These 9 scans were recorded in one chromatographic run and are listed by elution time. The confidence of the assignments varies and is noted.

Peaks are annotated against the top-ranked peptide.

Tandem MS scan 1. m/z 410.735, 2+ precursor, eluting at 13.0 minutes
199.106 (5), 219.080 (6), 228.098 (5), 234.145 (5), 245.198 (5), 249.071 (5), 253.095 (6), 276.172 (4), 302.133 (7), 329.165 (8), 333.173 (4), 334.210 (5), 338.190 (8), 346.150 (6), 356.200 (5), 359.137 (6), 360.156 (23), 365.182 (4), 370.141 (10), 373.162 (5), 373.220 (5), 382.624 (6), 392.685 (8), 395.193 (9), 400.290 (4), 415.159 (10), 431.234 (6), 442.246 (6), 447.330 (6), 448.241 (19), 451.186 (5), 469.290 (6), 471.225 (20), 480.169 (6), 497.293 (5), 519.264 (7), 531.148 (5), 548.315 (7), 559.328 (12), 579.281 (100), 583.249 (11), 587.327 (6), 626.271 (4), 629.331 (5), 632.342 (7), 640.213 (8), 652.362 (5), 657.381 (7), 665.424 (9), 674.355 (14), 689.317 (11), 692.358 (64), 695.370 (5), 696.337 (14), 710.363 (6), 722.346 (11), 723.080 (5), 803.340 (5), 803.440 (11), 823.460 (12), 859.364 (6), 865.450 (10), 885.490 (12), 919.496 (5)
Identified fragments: {"y2": 234.15, "DVS internal": 302.13, "b6-NH3 2+": 329.17, "b3-NH3": 356.20, "LMD internal": 360.16, "y4": 448.24, "b4-NH3": 471.23, "a5": 559.33, "y5": 579.28, "b5": 587.33, "b6": 674.36}
Leading candidate: KLMDVSK
Conf.: 85%
Alternatives: something else (15%)
Modified residues: none | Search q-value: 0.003 | Source protein: GDP-L-fucose synthase (fcl, A0A1M5L2V3)

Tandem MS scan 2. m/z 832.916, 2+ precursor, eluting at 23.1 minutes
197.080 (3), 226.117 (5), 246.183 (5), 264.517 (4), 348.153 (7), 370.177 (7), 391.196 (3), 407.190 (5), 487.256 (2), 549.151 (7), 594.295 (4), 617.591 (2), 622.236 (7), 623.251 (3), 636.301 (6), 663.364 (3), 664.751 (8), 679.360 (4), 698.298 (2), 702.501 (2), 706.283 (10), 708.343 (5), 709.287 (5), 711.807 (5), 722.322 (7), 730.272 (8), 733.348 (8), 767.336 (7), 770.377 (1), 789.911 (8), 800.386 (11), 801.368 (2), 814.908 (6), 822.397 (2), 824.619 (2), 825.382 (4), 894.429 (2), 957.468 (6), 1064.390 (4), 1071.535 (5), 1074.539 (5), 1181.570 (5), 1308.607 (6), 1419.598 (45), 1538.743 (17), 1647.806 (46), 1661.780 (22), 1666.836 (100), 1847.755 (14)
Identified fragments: none
Leading candidate: no peptide assigned

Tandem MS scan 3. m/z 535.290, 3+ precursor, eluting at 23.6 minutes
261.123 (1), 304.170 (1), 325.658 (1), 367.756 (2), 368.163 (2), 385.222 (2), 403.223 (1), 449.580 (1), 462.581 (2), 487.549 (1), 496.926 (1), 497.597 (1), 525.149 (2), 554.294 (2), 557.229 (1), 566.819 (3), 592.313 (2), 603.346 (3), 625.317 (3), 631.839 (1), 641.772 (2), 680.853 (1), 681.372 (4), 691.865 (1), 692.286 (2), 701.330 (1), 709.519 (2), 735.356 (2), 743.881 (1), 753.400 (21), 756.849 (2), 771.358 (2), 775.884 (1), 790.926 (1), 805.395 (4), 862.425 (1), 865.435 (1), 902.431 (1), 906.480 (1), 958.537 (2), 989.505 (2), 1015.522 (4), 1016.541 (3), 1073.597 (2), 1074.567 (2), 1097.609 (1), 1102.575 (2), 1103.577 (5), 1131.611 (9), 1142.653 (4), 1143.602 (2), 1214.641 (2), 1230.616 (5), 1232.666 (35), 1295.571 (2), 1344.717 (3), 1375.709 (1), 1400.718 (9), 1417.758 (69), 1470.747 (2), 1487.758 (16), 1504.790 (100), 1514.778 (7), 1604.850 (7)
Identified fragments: {"y3": 403.22, "PSLQQ internal": 554.29, "b12-H2O 2+": 592.31, "y5": 603.35, "y14-H2O 2+": 743.88, "y10": 1131.61, "y11-H2O": 1214.64, "y11": 1232.67, "y13-NH3": 1400.72, "y13": 1417.76, "y14-NH3": 1487.76, "y14": 1504.79}
Leading candidate: VSGQTGFRAPSLQQK
Conf.: 90%
Alternatives: n/a
Modified residues: none | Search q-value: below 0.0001 | Source protein: Iron complex outermembrane recepter protein (SAMN05444388_101451, A0A1M5GK54)

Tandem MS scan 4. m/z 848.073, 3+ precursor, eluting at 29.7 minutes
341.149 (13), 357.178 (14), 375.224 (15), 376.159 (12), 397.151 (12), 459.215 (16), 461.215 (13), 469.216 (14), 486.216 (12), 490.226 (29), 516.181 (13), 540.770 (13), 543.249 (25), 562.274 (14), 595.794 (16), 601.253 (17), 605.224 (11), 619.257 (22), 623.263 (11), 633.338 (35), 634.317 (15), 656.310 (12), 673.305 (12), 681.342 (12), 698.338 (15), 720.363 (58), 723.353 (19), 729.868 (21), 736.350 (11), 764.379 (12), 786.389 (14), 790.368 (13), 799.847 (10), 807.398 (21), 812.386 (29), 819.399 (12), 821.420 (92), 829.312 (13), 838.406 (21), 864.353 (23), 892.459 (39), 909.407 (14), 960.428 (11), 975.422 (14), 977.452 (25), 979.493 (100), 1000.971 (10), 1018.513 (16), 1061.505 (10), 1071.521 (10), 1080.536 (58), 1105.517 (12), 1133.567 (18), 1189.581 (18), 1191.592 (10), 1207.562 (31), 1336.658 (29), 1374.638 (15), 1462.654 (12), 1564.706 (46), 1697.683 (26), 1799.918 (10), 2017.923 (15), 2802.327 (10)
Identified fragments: {"LNE internal": 357.18, "b4": 490.23, "y11 2+": 540.77, "y12-H2O 2+": 595.79, "b5-H2O": 601.25, "b5": 619.26, "y6": 633.34, "y7": 720.36, "y8": 821.42, "b8": 864.35, "y9": 892.46, "b9-NH3": 960.43, "b9": 977.45, "y10": 979.49, "y11": 1080.54, "b10": 1105.52, "y12-NH3": 1191.59, "y13": 1336.66, "b13": 1462.65}
Leading candidate: MMLNESTGIQTQQTSATSGNSSIR
Conf.: 90%
Alternatives: n/a
Modified residues: none | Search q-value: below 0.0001 | Source protein: TonB-dependent receptor, plug (Fjoh_3092, A5FFB9)

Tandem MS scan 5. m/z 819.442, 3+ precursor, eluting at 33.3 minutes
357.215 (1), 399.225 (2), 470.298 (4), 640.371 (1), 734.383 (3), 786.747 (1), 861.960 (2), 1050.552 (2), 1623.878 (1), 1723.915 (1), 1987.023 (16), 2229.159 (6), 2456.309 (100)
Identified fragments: {"b3": 357.22, "b4": 470.30, "b12 2+": 640.37, "y7": 734.38, "b16 2+": 861.96, "y20 2+": 1050.55, "y19": 1987.02, "y21": 2229.16, "p": 2456.31}
Leading candidate: VKEIPEELGGKVNLTDPGVNGYK
Conf.: 60%
Alternatives: something else (40%)

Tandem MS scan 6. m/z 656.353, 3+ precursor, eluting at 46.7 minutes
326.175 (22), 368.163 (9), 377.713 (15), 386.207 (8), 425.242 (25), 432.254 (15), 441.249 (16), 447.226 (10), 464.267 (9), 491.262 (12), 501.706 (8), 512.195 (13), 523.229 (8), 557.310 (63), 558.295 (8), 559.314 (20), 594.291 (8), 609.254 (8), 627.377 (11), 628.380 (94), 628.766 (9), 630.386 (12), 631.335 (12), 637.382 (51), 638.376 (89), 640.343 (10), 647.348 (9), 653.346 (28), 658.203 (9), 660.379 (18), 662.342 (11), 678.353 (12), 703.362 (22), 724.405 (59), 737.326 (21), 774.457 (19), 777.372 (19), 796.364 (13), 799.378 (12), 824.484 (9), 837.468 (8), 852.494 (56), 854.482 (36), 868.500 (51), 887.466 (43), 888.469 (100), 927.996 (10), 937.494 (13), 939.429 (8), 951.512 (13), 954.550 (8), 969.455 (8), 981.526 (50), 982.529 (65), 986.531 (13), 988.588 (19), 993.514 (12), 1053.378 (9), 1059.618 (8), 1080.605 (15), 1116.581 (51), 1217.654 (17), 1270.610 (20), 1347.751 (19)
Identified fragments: {"VPVE internal": 425.24, "y3": 441.25, "VYSP internal": 447.23, "PVFF internal": 491.26, "b5": 557.31, "y9 2+": 558.30, "y5": 637.38, "y11-H2O 2+": 647.35, "y6": 724.41, "b8": 852.49, "y7": 887.47, "b9": 981.53, "y8": 986.53, "b10": 1080.61}
Leading candidate: RLESAVPVEVYSPVFFK
Conf.: 90%
Alternatives: n/a
Modified residues: none | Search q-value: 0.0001 | Source protein: TonB-dependent receptor, plug (Fjoh_0928, A5FLE9)

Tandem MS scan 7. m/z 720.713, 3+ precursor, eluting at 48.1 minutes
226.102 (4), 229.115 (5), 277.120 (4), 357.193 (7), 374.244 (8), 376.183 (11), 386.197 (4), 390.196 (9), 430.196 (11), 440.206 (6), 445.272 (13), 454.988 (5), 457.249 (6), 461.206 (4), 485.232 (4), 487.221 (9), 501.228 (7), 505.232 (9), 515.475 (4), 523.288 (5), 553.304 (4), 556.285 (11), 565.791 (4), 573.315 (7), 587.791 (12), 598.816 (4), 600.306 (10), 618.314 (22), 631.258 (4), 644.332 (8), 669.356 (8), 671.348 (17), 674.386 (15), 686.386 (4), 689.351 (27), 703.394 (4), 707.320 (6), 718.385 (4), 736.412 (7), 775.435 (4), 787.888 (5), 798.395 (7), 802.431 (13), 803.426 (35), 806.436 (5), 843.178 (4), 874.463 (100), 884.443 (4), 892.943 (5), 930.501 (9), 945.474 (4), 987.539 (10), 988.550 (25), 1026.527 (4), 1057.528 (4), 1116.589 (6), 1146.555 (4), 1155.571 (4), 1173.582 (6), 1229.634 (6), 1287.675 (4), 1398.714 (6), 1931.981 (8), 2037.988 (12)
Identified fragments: none
Leading candidate: unknown

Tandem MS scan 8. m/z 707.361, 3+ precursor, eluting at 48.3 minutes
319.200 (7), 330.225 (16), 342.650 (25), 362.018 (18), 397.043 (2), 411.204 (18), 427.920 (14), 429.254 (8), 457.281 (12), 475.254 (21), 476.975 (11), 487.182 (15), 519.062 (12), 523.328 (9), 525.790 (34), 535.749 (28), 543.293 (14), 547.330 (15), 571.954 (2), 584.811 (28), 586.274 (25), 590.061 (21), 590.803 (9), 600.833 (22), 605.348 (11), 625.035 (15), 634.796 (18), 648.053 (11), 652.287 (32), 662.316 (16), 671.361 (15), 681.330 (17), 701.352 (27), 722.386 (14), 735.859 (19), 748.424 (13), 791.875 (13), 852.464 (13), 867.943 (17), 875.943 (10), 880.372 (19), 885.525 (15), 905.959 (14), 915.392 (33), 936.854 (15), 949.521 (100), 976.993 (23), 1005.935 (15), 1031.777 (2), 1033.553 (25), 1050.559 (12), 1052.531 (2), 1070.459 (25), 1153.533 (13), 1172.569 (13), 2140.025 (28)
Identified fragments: {"y8 2+": 475.25, "y9 2+": 525.79, "b10 2+": 535.75, "b11 2+": 586.27, "b12 2+": 634.80, "b6": 652.29, "p-H2O 3+": 701.35, "b15-NH3 2+": 791.88, "y7": 852.46, "y17-H2O 2+": 905.96, "y8": 949.52, "y9-NH3": 1033.55, "y9": 1050.56, "b11-H2O": 1153.53}
Leading candidate: YKGDGMYVGVTPALFINM[Oxidation]K
Conf.: 60%
Alternatives: something else (40%)

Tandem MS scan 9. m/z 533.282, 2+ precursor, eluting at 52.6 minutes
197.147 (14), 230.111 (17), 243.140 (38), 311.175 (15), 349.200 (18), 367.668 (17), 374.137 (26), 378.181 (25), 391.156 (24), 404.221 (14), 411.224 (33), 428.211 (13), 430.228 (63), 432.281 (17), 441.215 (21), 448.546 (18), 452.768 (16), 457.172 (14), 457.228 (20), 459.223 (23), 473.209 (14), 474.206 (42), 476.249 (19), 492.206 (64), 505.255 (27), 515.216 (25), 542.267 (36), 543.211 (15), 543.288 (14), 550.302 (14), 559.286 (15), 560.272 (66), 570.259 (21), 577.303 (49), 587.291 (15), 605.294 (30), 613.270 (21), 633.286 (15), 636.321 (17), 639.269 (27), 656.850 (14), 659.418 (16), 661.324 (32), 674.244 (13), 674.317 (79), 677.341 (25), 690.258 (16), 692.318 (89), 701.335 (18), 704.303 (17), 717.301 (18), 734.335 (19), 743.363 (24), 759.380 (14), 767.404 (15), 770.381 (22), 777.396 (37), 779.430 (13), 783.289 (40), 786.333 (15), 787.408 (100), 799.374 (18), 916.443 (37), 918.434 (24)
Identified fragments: {"b4": 430.23, "TQFD internal": 492.21, "b5-H2O": 559.29, "b5-NH3": 560.27, "b5": 577.30, "y5": 636.32, "b6-H2O": 674.32, "b6": 692.32, "b7-H2O": 787.41, "b8-H2O": 916.44}
Leading candidate: SLTQFDIEI
Conf.: 30%
Alternatives: something else (70%)

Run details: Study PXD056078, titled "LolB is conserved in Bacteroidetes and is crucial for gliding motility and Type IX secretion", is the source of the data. The sample derives from Flavobacterium johnsoniae. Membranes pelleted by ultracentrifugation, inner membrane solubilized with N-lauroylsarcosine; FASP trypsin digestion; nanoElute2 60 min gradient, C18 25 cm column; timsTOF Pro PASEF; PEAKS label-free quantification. The proteins had been digested by trypsin. Which instrument? timsTOF Pro.